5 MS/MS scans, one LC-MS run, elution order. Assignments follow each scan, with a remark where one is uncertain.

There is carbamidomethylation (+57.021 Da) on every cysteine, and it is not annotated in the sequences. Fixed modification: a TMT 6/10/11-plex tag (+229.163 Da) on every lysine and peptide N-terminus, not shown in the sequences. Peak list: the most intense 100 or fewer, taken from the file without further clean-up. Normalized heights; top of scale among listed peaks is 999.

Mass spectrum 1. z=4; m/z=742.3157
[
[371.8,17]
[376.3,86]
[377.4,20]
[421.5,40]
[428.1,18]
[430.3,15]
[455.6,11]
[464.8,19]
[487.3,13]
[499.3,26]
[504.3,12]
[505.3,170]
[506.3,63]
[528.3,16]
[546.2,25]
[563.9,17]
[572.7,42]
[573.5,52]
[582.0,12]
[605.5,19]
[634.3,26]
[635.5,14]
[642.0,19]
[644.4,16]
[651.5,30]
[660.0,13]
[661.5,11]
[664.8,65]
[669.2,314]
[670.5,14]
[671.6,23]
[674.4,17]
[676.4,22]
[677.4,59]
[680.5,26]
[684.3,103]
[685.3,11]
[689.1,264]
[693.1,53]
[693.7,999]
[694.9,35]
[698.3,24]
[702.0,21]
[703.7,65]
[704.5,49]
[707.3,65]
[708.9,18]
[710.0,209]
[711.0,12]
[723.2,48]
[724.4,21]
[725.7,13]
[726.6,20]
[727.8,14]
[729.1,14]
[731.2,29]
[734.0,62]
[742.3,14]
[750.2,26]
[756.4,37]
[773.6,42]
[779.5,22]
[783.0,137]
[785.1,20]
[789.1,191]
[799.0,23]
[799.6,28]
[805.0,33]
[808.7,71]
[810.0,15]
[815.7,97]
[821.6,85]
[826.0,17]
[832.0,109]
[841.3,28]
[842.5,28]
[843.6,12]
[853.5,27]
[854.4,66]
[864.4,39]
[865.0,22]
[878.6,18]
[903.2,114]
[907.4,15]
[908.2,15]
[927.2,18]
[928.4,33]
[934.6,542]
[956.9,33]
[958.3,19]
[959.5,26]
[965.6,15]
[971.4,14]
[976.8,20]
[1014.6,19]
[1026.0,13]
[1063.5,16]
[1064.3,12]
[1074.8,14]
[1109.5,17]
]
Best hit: SAASPVVSSM(ox)PERASES(ph)S(ph)S(ph)EEK
Certainty: speculative
Competing matches: SAASPVVSS(ph)M(ox)PERAS(ph)ES(ph)SSEEK, speculative; SAASPVVSSM(ox)PERAS(ph)ESS(ph)S(ph)EEK, speculative; SAASPVVSSM(ox)PERAS(ph)ES(ph)SS(ph)EEK, speculative
Measured neutral mass: 2965.234 Da
Labelled peaks (first sequence): 376.3 = y(1), 377.4 = y(1) isotope, 505.3 = y(2), 506.3 = y(2) isotope, 546.2 = b(4), 634.3 = y(3), 724.4 = b(6)-H2O, 903.2 = y(12)²⁺

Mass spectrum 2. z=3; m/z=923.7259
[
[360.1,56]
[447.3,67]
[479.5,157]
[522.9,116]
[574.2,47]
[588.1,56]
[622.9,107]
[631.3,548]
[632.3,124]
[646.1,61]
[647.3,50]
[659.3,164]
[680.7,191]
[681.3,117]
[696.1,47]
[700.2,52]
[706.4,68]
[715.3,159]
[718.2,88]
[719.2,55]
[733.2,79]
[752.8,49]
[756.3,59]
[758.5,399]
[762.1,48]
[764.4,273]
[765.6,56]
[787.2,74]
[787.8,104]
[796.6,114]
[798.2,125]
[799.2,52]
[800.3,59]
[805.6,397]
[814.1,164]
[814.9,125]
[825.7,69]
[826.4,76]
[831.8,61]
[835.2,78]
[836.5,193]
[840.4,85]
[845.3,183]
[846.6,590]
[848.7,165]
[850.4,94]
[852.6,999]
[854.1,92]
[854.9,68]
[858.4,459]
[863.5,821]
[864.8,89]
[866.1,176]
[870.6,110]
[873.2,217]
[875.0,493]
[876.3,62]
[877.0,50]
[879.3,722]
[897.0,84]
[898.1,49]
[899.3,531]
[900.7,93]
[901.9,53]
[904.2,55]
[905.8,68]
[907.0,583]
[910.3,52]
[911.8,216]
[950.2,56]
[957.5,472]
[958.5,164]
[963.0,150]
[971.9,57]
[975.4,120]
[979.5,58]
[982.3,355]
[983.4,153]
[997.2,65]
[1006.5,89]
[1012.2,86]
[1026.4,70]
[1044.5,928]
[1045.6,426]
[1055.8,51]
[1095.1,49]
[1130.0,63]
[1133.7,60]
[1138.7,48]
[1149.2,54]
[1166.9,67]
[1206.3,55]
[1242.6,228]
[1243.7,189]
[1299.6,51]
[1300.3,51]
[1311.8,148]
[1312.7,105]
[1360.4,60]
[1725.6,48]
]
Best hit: ALSSAVQASPTS(ph)PGGS(ph)PSS(ph)PSSGQR
Certainty: good
Competing matches: ALSSAVQASPTS(ph)PGGS(ph)PS(ph)SPSSGQR, speculative
Measured neutral mass: 2768.156 Da
Labelled peaks (first sequence): 360.1 = y(3), 447.3 = y(4), 479.5 = b(8)²⁺, 522.9 = b(9)²⁺, 631.3 = y(6), 659.3 = b(5), 680.7 = y(13)²⁺, 715.3 = y(14)-H3PO4²⁺, 758.5 = b(6), 764.4 = y(14)²⁺, 798.2 = y(7), 799.2 = y(7) isotope, 845.3 = b(16)-H3PO4²⁺, 863.5 = y(16)²⁺, 907.0 = y(17)²⁺, 957.5 = b(8), 958.5 = b(8) isotope, 982.3 = y(9), 983.4 = y(9) isotope, 1006.5 = y(19)²⁺, 1044.5 = b(9), 1045.6 = b(9) isotope, 1055.8 = y(20)²⁺, 1149.2 = y(10), 1206.3 = y(11), 1242.6 = b(11), 1243.7 = b(11) isotope, 1311.8 = b(12)-H3PO4, 1312.7 = b(12)-H3PO4 isotope, 1360.4 = y(13), 1725.6 = y(16)

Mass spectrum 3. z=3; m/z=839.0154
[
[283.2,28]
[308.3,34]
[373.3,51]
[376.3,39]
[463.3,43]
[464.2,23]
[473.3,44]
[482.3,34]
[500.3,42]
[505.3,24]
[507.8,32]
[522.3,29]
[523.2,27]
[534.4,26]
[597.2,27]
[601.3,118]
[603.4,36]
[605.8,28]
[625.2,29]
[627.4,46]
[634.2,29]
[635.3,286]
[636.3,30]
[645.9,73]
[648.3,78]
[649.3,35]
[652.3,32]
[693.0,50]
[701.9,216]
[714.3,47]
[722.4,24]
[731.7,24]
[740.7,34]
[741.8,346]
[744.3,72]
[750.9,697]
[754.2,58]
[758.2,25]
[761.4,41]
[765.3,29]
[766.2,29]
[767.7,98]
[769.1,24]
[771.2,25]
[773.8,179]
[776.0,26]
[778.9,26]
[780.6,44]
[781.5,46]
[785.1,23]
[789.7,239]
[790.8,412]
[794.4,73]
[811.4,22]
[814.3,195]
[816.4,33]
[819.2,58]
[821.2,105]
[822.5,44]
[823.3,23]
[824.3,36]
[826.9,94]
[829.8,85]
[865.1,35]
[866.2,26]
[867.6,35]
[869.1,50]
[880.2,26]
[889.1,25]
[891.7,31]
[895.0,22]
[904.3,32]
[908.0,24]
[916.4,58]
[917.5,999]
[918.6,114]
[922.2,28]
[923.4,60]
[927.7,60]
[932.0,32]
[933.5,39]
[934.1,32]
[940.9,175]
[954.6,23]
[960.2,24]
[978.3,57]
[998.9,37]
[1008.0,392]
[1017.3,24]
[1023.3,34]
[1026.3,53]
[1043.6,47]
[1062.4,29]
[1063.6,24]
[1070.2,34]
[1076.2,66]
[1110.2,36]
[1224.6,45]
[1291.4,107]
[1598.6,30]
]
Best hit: EYIPGQPPLSQS(ph)S(ph)DSS(ph)PTR
Certainty: speculative
Competing matches: EYIPGQPPLSQS(ph)SDS(ph)S(ph)PTR, speculative; EYIPGQPPLS(ph)QS(ph)SDSS(ph)PTR, speculative; EYIPGQPPLS(ph)QSS(ph)DSS(ph)PTR, speculative
Measured neutral mass: 2514.024 Da
Labelled peaks (first sequence): 373.3 = y(3), 522.3 = b(2), 597.2 = y(10)-H3PO4²⁺, 635.3 = b(3), 636.3 = b(3) isotope, 750.9 = y(13)-H3PO4²⁺, 790.8 = y(13)-H2O²⁺, 917.5 = b(6), 918.6 = b(6) isotope, 940.9 = y(16)²⁺, 978.3 = y(8)-H3PO4, 1076.2 = y(8), 1224.6 = b(9), 1291.4 = y(10), 1598.6 = y(13)

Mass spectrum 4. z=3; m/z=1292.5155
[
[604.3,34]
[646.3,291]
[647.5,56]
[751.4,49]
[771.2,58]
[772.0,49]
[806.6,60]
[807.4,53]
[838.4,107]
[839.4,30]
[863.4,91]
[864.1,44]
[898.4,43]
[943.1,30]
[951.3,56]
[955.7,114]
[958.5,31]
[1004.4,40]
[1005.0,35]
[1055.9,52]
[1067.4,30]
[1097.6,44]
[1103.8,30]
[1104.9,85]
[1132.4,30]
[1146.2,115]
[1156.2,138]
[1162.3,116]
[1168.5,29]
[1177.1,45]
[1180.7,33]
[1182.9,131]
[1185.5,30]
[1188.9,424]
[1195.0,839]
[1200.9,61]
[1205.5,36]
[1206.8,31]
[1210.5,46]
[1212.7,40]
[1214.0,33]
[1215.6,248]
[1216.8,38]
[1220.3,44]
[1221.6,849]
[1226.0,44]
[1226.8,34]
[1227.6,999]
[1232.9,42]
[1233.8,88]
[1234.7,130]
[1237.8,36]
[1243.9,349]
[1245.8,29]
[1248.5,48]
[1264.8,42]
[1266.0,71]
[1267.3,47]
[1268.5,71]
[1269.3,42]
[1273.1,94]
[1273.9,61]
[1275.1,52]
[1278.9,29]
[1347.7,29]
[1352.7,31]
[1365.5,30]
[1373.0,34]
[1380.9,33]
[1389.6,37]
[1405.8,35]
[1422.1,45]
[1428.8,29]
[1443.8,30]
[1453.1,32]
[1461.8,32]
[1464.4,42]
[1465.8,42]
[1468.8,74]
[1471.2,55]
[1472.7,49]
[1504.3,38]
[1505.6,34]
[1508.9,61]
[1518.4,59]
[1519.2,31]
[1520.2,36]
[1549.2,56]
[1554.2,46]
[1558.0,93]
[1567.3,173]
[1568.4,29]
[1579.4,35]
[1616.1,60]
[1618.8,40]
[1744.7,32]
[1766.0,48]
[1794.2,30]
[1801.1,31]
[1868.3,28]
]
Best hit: none found
Measured neutral mass: 3874.525 Da

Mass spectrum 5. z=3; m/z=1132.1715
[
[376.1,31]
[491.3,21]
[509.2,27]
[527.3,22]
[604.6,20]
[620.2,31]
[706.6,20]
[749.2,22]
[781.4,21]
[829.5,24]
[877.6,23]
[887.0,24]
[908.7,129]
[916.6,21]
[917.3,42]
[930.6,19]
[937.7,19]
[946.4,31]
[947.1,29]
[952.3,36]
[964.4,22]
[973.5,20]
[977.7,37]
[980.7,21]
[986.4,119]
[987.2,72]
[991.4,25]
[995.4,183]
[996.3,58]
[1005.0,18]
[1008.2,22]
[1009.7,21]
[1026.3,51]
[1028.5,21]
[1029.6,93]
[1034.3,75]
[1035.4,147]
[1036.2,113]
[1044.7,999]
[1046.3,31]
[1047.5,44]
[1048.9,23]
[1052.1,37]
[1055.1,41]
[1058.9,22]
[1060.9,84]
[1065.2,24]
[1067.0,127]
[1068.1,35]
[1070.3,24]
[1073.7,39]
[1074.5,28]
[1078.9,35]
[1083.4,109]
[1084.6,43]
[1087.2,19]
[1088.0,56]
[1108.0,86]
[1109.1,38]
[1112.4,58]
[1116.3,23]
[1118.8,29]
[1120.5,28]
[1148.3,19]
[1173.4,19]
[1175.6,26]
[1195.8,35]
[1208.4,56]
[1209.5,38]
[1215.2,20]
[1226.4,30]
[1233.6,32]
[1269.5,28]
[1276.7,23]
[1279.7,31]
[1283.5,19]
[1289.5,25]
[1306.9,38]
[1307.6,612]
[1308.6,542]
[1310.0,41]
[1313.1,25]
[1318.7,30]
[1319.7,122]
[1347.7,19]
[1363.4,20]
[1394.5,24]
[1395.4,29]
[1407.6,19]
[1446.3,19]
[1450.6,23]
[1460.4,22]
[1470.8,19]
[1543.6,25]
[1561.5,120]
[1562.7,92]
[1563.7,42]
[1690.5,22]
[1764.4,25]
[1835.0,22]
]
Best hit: TEATQGLDYVPSAGTIS(ph)PTS(ph)S(ph)LEEDK
Certainty: tentative
Competing matches: TEATQGLDYVPSAGTIS(ph)PT(ph)SS(ph)LEEDK, speculative; TEATQGLDYVPSAGTIS(ph)PT(ph)S(ph)SLEEDK, speculative
Measured neutral mass: 3393.493 Da
Labelled peaks (first sequence): 376.1 = y(1), 491.3 = y(2), 620.2 = y(3), 749.2 = y(4), 908.7 = b(16)-H2O²⁺ or y(13)-NH3²⁺, 995.4 = y(16)-H3PO4²⁺, 1028.5 = b(8)-NH3, 1029.6 = y(6), 1035.4 = y(16)-H2O²⁺, 1044.7 = y(16)²⁺, 1175.6 = y(18)²⁺, 1208.4 = b(9), 1209.5 = b(9) isotope, 1307.6 = b(10), 1308.6 = b(10) isotope, 1394.5 = y(9), 1543.6 = y(10)-H2O, 1561.5 = y(10)

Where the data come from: In terms of species, the sample is from Homo sapiens. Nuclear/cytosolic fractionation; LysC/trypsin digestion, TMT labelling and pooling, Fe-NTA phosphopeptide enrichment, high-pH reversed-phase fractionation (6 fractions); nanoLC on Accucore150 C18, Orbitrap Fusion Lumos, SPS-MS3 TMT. Sample conditions: strain: HEK293T; material: cells; extract: phosphopeptide enrichment (Fe-NTA); fraction: 3. Protease for the digest: trypsin. These are CID spectra acquired on Orbitrap Fusion Lumos. The fragment scans are low resolution (about ±0.5 m/z).